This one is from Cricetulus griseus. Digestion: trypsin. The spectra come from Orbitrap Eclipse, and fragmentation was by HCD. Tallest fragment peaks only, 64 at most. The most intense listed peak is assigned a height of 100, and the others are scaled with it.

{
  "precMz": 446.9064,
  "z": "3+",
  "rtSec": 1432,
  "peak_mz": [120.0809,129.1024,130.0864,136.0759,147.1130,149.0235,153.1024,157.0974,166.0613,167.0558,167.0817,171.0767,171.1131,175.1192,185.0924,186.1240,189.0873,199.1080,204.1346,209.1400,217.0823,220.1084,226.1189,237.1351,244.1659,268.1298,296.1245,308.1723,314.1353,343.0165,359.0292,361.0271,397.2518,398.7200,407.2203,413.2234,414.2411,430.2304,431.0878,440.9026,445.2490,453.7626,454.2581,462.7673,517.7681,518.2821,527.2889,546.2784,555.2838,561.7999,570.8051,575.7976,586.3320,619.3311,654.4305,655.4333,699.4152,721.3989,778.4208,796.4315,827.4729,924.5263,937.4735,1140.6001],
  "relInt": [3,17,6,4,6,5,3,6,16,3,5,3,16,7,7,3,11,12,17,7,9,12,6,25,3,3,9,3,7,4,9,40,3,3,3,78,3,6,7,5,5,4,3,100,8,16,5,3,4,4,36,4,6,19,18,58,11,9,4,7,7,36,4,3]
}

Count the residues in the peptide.
12 residues.

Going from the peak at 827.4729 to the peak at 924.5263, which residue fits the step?
The step is 97.0534; proline (P) has residue mass 97.0528 and matches it.

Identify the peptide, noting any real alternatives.
  TPSEPQLRPEGK, probability 0.99

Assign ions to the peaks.
y(8)++: 462.7673
y(11)+++: 413.2234
y(10)++: 570.8051
y(8): 924.5263
y(11)++: 619.3311
y(2): 204.1346
y(1)-H2O: 129.1024
a(2): 171.1131
y(9)-H2O++: 518.2821
b(2): 199.1080
y(6): 699.4152
internal-SE-CO: 189.0873
internal-PQLRPE: 721.3989
internal-SE: 217.0823
internal-PSE-H2O: 296.1245
internal-PSE: 314.1353
y(7): 827.4729
internal-PS: 185.0924
y(1): 147.1130
internal-PQ: 226.1189
y(5): 586.3320
y(4): 430.2304
internal-PS-CO: 157.0974
y(1)-NH3: 130.0864
y(9)++: 527.2889
internal-PS-H2O: 167.0817
parent-H2O+++: 440.9026
y(8)-H2O++: 453.7626
y(10)-H2O++: 561.7999
y(10): 1140.6001
y(8)-NH3++: 454.2581
y(2)-H2O: 186.1240
b(3)-H2O: 268.1298
y(7)++: 414.2411